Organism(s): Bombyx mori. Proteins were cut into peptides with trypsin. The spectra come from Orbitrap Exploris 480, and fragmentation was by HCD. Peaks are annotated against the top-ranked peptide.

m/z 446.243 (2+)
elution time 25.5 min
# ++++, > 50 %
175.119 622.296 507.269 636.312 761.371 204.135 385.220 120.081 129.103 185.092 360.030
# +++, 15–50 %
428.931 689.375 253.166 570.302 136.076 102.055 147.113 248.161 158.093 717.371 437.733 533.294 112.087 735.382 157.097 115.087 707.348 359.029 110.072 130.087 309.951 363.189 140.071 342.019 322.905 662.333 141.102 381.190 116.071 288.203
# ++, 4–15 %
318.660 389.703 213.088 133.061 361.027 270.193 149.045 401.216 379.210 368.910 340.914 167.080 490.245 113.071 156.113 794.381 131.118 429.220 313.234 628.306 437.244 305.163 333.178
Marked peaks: 175.119 [y_1 +R]; 379.210 [y_3 +GF]; 507.269 [y_4 +Q]; 622.296 [y_5 +D]; 389.703 [y_6²⁺ +R]; 270.193 [b_2 +IR]; 385.220 [b_3 +D]; 570.302 [b_5 +QG]; 717.371 [b_6 +F]; 158.093 [y_1-NH3]; 305.163 [y_2-NH3]; 490.245 [y_4-NH3]; 761.371 [y_6-NH3]; 381.190 [y_6-NH3²⁺]; 253.166 [b_2-NH3]; 689.375 [a_6]; 437.244 [precursor-H2O²⁺]; 437.733 [precursor-NH3²⁺]; 112.087 [imm. R-NH3]; 120.081 [imm. F]
Sequence: IRDQGFR
Match confidence: 99%
Could also be: n/a
Modifications: none; Chemical formula: C38H62N14O11; Monoisotopic mass: 890.4722 Da; Intensity explained: 42%; Protein: Trehalase (P32358); Protein positions: 112-118